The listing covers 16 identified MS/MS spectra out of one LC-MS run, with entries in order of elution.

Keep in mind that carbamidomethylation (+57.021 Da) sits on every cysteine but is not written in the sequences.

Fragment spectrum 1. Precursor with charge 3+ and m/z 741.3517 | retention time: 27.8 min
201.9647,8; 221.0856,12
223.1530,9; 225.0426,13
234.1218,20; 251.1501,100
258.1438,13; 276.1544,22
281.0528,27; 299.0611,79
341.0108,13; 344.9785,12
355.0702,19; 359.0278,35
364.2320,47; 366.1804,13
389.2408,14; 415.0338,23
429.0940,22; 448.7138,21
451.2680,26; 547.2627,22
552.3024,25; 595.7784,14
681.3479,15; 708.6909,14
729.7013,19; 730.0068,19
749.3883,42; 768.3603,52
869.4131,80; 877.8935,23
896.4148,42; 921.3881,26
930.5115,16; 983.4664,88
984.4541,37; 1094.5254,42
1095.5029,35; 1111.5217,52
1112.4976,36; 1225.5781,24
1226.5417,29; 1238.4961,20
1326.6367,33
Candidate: LHISPSNM[Oxidation]TNQNTSEYLEK, 0.99
Precursor error: +0.5 ppm
Cleavages seen: 13 of 18
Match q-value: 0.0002
Fragment ions: 276.1544: y2; 389.2408: y3; 552.3024: y4; 681.3479: y5; 869.4131: y7; 983.4664: y8; 1225.5781: y10; 1326.6367: y11; 251.1501: b2; 364.2320: b3; 451.2680: b4; 749.3883: b7; 896.4148: b8; 448.7138: b8++; 1111.5217: b10; 258.1438: y2-H2O; 877.8935: y15-NH3++; 921.3881: y16-NH3++; 547.2627: b10-H2O++; 223.1530: a2

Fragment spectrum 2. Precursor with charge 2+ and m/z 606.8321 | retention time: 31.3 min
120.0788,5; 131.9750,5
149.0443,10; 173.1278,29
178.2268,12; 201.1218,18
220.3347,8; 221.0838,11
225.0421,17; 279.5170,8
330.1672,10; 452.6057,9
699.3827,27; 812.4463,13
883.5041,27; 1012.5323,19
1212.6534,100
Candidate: SLEAINSLTHK, 0.90
Precursor error: -1.1 ppm
Cleavages seen: 4 of 10
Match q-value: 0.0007
Fragment ions: 699.3827: y6; 812.4463: y7; 883.5041: y8; 1012.5323: y9; 201.1218: b2; 330.1672: b3; 173.1278: a2; 1212.6534: precursor

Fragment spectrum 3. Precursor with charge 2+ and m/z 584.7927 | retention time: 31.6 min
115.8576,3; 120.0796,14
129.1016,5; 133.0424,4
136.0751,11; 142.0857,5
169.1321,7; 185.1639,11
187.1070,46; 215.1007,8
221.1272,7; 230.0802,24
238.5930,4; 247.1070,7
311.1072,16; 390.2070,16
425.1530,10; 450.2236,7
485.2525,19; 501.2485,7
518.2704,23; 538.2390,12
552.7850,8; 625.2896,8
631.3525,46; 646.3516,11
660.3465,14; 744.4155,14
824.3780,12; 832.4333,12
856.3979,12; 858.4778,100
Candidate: YM[Oxidation]NLLQGASR, 0.99
Precursor error: +0.2 ppm
Cleavages seen: 5 of 9
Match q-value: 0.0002
Fragment ions: 390.2070: y4; 518.2704: y5; 631.3525: y6; 858.4778: y8; 311.1072: b2; 425.1530: b3; 538.2390: b4; 501.2485: y5-NH3; 247.1070: b2-CH4SO; 136.0751: Imm-Y

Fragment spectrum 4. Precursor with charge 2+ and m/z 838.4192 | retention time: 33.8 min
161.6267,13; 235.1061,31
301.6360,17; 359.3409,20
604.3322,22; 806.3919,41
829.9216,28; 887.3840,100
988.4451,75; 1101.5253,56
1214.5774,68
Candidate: YAVQLLTPAHQM[Oxidation]CK, 0.90
Precursor error: +1.0 ppm
Cleavages seen: 4 of 13
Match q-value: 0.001
Fragment ions: 887.3840: y7; 988.4451: y8; 1101.5253: y9; 235.1061: b2; 829.9216: precursor-NH3++

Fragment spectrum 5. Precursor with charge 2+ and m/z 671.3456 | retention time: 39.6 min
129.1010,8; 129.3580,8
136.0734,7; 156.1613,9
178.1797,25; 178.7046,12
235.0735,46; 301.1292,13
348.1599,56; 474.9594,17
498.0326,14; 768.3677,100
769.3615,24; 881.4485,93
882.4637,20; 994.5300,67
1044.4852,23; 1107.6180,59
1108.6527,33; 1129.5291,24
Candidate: SM[Oxidation]LLLSQYSQR, 0.90
Precursor error: +0.6 ppm
Cleavages seen: 4 of 10
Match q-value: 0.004
Fragment ions: 768.3677: y6; 881.4485: y7; 994.5300: y8; 1107.6180: y9; 235.0735: b2; 348.1599: b3; 136.0734: Imm-Y

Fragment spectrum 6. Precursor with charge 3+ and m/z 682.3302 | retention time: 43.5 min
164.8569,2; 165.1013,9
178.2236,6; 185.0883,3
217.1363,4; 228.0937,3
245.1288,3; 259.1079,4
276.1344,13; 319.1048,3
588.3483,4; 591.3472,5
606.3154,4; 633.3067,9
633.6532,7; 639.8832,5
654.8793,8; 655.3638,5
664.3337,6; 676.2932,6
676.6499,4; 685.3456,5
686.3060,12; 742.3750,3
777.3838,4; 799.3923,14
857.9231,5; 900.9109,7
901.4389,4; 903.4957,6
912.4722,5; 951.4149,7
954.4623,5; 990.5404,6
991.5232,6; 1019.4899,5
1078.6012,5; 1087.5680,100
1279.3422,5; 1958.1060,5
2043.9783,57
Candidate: FPSCAISAGQNIIHGDTEK, 0.90
Precursor error: +0.2 ppm
Cleavages seen: 7 of 18
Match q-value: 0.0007
Fragment ions: 686.3060: y6; 799.3923: y7; 912.4722: y8; 606.3154: y11++; 685.3456: y13++; 245.1288: b2; 777.3838: b15++; 633.3067: y12-NH3++; 217.1363: a2; 676.6499: precursor-NH3+++

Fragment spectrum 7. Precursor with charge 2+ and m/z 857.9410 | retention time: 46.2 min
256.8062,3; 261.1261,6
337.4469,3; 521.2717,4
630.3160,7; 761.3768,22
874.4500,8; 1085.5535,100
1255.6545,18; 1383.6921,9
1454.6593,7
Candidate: M[Oxidation]LAQGLPNIPVTDSSR, 0.90
Precursor error: -2.6 ppm
Cleavages seen: 6 of 15
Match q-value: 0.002
Fragment ions: 761.3768: y7; 874.4500: y8; 1085.5535: y10; 1255.6545: y12; 1383.6921: y13; 261.1261: b2; 630.3160: b6

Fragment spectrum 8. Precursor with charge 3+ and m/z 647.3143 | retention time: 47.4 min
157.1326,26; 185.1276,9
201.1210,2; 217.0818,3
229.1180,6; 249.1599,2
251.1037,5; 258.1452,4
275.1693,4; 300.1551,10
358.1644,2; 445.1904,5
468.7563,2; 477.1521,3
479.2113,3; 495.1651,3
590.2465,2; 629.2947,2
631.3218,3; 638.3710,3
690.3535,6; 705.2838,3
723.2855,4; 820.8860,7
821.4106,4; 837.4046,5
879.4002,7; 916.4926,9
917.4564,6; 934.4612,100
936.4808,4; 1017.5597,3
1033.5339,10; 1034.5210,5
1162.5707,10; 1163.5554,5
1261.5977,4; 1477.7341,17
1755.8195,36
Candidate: ALDYSEVEVPFGDKDQK, 0.99
Precursor error: -0.0 ppm
Cleavages seen: 10 of 16
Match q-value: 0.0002
Fragment ions: 275.1693: y2; 690.3535: y6; 837.4046: y7; 934.4612: y8; 1033.5339: y9; 1162.5707: y10; 631.3218: y11++; 1477.7341: y13; 820.8860: y14++; 1755.8195: y15; 185.1276: b2; 300.1551: b3; 258.1452: y2-NH3; 157.1326: a2; 201.1210: internal LD-CO; 217.0818: internal SE; 229.1180: internal LD; 251.1037: internal YS; 445.1904: internal SEVE; 479.2113: internal LDYS

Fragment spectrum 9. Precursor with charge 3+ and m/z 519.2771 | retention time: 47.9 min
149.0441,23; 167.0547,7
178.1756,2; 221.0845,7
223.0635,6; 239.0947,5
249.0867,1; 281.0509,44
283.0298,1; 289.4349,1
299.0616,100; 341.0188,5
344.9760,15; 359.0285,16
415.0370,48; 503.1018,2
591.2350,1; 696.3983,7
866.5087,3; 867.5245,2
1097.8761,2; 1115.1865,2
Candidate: M[Oxidation]TDLGGVGLGLELHK, 0.90
Precursor error: +1.2 ppm
Cleavages seen: 4 of 14
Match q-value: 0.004
Fragment ions: 696.3983: y6; 866.5087: y8; 249.0867: b2; 591.2350: b6

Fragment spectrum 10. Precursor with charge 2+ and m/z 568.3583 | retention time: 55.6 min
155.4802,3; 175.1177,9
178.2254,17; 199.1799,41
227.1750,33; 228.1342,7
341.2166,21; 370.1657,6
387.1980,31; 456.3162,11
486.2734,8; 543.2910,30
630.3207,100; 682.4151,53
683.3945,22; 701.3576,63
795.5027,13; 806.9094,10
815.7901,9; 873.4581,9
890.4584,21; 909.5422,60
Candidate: LLNLPEPVIK, 0.90
Precursor error: +0.7 ppm
Cleavages seen: 4 of 9
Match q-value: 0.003
Fragment ions: 456.3162: y4; 682.4151: y6; 795.5027: y7; 909.5422: y8; 227.1750: b2; 341.2166: b3; 199.1799: a2; 228.1342: internal LN

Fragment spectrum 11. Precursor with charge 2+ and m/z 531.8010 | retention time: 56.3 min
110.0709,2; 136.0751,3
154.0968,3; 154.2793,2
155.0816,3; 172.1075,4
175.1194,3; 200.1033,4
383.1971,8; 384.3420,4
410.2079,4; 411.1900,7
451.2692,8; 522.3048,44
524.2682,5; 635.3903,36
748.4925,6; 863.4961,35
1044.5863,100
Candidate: QADLIAYLR, 0.99
Precursor error: +0.5 ppm
Cleavages seen: 5 of 8
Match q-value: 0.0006
Fragment ions: 175.1194: y1; 451.2692: y3; 522.3048: y4; 635.3903: y5; 863.4961: y7; 200.1033: b2; 410.2079: b4-H2O; 411.1900: b4-NH3; 524.2682: b5-NH3; 172.1075: a2; 136.0751: Imm-Y

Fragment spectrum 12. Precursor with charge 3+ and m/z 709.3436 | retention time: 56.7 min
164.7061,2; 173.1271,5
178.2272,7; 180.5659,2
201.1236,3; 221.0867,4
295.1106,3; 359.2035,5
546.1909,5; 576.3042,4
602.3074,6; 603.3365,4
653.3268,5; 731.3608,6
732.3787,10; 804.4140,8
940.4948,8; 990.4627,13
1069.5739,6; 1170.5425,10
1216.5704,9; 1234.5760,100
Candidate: FM[Oxidation]VQSVLAPM[Oxidation]DADLSDLNK, 0.90
Precursor error: +0.9 ppm
Cleavages seen: 5 of 18
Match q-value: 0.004
Fragment ions: 576.3042: y5; 804.4140: y7; 990.4627: y9; 1234.5760: y11; 295.1106: b2; 1216.5704: y11-H2O; 201.1236: internal LS; 546.1909: internal PM[Oxidation]DAD

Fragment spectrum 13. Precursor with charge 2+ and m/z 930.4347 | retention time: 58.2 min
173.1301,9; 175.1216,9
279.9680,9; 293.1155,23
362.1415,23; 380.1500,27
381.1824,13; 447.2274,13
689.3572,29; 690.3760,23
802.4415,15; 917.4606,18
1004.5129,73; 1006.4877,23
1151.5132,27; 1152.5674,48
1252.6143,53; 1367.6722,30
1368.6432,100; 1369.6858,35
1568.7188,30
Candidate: YESIDTFSDISDLGAAR, 0.99
Precursor error: -2.0 ppm
Cleavages seen: 8 of 16
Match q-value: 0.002
Fragment ions: 175.1216: y1; 689.3572: y7; 802.4415: y8; 917.4606: y9; 1004.5129: y10; 1252.6143: y12; 293.1155: b2; 380.1500: b3; 362.1415: b3-H2O

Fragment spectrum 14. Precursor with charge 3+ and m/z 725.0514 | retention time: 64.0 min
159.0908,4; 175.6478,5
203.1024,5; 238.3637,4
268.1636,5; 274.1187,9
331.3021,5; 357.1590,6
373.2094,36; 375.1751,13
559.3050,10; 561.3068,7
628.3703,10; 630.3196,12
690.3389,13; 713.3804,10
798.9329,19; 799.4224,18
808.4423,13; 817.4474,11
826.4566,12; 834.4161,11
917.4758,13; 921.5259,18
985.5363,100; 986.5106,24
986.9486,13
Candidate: ICTIAPGLFNTPM[Oxidation]LAALPEK, 0.90
Precursor error: +0.0 ppm
Cleavages seen: 6 of 19
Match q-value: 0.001
Fragment ions: 373.2094: y3; 628.3703: y6; 985.5363: y9; 274.1187: b2; 375.1751: b3; 826.4566: b8; 798.9329: y15-H2O++; 799.4224: y15-NH3++; 357.1590: b3-H2O; 808.4423: b8-H2O

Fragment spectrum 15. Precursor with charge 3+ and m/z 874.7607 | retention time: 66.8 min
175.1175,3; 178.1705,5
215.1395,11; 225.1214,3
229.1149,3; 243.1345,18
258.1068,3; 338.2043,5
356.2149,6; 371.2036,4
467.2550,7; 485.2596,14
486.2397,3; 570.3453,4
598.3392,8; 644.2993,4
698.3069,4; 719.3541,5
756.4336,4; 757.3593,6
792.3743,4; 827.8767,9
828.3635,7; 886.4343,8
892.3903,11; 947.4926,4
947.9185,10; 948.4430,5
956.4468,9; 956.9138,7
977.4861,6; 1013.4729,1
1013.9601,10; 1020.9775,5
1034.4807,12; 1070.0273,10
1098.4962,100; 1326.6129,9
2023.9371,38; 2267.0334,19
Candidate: ELIEILQEAEQEVPDELHNM[Oxidation]AR, 0.99
Precursor error: -1.5 ppm
Cleavages seen: 13 of 21
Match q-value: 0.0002
Fragment ions: 175.1175: y1; 644.2993: y5; 886.4343: y7; 1098.4962: y9; 1326.6129: y11; 792.3743: y13++; 827.8767: y14++; 892.3903: y15++; 956.4468: y16++; 2267.0334: y19; 243.1345: b2; 356.2149: b3; 485.2596: b4; 598.3392: b5; 947.9185: y16-NH3++; 225.1214: b2-H2O; 338.2043: b3-H2O; 467.2550: b4-H2O; 215.1395: a2; 570.3453: a5; 258.1068: internal QE

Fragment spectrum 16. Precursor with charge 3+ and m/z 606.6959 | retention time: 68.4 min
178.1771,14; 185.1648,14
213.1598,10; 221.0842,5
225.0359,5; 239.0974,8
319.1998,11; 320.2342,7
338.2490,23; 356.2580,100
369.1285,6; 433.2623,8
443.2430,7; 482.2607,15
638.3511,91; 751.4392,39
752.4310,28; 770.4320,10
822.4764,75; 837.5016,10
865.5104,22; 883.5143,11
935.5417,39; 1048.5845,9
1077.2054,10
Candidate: VLTAAGGLSLLALGVYTAK, 0.90
Precursor error: -0.2 ppm
Cleavages seen: 8 of 18
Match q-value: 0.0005
Fragment ions: 319.1998: y3; 482.2607: y4; 638.3511: y6; 751.4392: y7; 822.4764: y8; 935.5417: y9; 213.1598: b2; 770.4320: b9; 883.5143: b10; 752.4310: b9-H2O; 865.5104: b10-H2O; 185.1648: a2

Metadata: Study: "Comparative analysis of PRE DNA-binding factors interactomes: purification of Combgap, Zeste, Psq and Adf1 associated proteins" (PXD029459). Sample origin: Drosophila melanogaster. Experimental condition: strain: S2 cells; material: nuclear extract; extract: immunoprecipitation eluate. The protease used was trypsin. Instrument used: Orbitrap Fusion Lumos.